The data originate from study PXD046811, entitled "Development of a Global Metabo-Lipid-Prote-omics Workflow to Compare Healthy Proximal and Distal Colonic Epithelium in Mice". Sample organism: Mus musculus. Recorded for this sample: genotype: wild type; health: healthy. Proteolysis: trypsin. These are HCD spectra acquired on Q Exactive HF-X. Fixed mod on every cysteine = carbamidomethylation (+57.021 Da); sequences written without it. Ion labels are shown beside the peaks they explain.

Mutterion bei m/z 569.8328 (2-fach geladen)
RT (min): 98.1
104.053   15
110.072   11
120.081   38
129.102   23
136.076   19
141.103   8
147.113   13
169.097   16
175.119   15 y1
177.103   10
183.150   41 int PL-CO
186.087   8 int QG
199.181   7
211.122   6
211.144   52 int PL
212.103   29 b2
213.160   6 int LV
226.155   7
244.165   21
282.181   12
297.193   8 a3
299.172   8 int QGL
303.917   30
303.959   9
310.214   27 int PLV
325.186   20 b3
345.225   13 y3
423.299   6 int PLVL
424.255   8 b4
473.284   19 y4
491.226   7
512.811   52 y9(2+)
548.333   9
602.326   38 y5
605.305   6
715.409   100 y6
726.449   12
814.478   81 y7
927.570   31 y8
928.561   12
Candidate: (carb)-APLVLEQGLR (highly likely, 85%)
Modifications: carbamylation on the N-terminus
Monoisotopic mass: 1137.6506 Da
Precursor mass error: +0.4 ppm
Intensity explained: 66%
Bonds covered: 8 of 9
Neutral mass: 1137.651 Da